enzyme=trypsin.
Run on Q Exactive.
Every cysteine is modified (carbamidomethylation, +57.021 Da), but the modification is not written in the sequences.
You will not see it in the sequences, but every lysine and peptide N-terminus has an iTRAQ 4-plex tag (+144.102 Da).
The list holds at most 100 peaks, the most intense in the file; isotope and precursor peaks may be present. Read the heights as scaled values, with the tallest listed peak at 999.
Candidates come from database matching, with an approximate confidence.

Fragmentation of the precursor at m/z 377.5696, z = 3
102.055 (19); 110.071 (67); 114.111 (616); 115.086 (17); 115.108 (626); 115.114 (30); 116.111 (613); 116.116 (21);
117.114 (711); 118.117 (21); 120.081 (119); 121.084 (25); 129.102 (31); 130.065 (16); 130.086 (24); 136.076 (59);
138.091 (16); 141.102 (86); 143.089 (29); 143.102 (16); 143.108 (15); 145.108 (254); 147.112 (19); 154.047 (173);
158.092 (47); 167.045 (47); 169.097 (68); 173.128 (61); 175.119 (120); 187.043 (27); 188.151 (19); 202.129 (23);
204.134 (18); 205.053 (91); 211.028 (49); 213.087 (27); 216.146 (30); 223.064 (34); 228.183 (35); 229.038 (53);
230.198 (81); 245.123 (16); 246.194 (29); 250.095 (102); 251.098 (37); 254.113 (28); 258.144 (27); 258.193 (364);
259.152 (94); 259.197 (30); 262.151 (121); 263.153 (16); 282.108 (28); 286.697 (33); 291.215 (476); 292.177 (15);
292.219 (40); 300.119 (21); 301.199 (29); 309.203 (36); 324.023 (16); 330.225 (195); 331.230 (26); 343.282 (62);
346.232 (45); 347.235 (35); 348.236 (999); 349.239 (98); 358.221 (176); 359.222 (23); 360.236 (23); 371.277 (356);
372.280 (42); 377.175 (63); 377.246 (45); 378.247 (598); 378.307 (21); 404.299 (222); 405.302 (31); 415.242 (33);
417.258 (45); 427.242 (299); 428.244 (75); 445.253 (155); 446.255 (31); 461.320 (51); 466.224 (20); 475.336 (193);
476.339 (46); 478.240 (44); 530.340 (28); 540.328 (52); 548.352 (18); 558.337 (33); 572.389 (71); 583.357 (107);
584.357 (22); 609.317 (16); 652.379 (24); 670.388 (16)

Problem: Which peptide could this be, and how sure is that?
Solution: LIPDSIGK
Confidence in the match: strong

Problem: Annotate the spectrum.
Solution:
114.111 tag reporter
115.108 tag reporter
115.114 tag reporter
116.111 tag reporter
116.116 tag reporter
117.114 tag reporter
118.117 tag reporter iso1
145.108 whole tag
230.198 a1+
258.144 internal-SIG
258.193 b1+
259.197 b1+ iso1
282.108 internal-PDS-H2O
291.215 y1+
292.219 y1+ iso1
300.119 internal-PDS
330.225 y2-H2O+
331.230 y2-H2O+ iso1
343.282 a2+
348.236 y2+
349.239 y2+ iso1
371.277 b2+
372.280 b2+ iso1
461.320 y3+
530.340 y4-H2O+
548.352 y4+
583.357 b4+
584.357 b4+ iso1
652.379 b5-H2O+
670.388 b5+

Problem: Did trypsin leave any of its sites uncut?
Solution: Count: 0.